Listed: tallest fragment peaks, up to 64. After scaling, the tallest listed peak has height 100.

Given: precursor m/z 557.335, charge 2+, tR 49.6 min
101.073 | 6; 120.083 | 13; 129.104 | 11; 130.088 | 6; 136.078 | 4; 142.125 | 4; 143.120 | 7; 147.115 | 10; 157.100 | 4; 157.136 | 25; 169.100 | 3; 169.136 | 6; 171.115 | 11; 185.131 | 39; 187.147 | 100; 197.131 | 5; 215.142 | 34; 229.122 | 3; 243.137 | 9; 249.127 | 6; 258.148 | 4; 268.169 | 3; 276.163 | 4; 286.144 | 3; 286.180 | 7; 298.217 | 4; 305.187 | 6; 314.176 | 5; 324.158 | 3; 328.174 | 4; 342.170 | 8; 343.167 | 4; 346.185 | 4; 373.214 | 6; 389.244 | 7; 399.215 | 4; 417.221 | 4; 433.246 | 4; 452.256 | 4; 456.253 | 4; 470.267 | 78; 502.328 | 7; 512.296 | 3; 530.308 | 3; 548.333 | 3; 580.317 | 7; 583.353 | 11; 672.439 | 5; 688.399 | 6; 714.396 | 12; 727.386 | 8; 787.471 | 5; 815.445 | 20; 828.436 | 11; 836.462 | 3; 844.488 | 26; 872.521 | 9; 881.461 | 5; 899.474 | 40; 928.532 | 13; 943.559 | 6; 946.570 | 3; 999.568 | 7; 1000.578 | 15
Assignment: LGVGDAVLLEK
Confidence: high
Mods: none; Elemental formula: C50H88N12O16; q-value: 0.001; Protein match: Acyl-ACP thioesterase (CKN69_04045, A0A7Z8G517); Location: 43-53; Protein's organism: Carnobacterium divergens; Measured neutral mass: 1112.655 Da; Stretches of unproven order: A6-V7, L9-E10
Marked peaks:
101.073 | 6 = unknown; 120.083 | 13 = unknown; 129.104 | 11 = y1-H2O; 130.088 | 6 = y1-NH3; 136.078 | 4 = unknown; 142.125 | 4 = unknown; 143.120 | 7 = a2; 147.115 | 10 = y1; 157.100 | 4 = unknown; 157.136 | 25 = unknown; 169.100 | 3 = unknown; 169.136 | 6 = unknown; 171.115 | 11 = b2; 185.131 | 39 = unknown; 187.147 | 100 = unknown; 197.131 | 5 = unknown; 215.142 | 34 = unknown; 229.122 | 3 = unknown; 243.137 | 9 = unknown; 249.127 | 6 = unknown; 258.148 | 4 = y2-H2O; 268.169 | 3 = unknown; 276.163 | 4 = unknown; 286.144 | 3 = unknown; 286.180 | 7 = unknown; 298.217 | 4 = unknown; 305.187 | 6 = unknown; 314.176 | 5 = unknown; 324.158 | 3 = unknown; 328.174 | 4 = unknown; 342.170 | 8 = unknown; 343.167 | 4 = unknown; 346.185 | 4 = unknown; 373.214 | 6 = unknown; 389.244 | 7 = y3; 399.215 | 4 = unknown; 417.221 | 4 = unknown; 433.246 | 4 = unknown; 452.256 | 4 = unknown; 456.253 | 4 = unknown; 470.267 | 78 = unknown; 502.328 | 7 = y4; 512.296 | 3 = unknown; 530.308 | 3 = unknown; 548.333 | 3 = precursor-H2O²⁺; 580.317 | 7 = unknown; 583.353 | 11 = unknown; 672.439 | 5 = y6; 688.399 | 6 = unknown; 714.396 | 12 = unknown; 727.386 | 8 = unknown; 787.471 | 5 = y7; 815.445 | 20 = unknown; 828.436 | 11 = unknown; 836.462 | 3 = unknown; 844.488 | 26 = y8; 872.521 | 9 = unknown; 881.461 | 5 = unknown; 899.474 | 40 = unknown; 928.532 | 13 = unknown; 943.559 | 6 = y9; 946.570 | 3 = unknown; 999.568 | 7 = unknown; 1000.578 | 15 = y10
Probable co-eluting peptide: IALTMLPPEK, charge 2, m/z 556.82; its peaks: b2 185.131, b3 298.217, y3 373.214, y4 470.267, b5 530.308, y5 583.353, y6 714.396, y7 815.445, y8 928.532, y9 999.568

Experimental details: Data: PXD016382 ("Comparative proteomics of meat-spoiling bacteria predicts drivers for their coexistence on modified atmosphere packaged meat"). Sample conditions: material: bacterial cells; medium: meat simulation medium; time: exponential growth phase. Proteins were subjected to digestion with trypsin. Acquired on Q Exactive HF-X with HCD.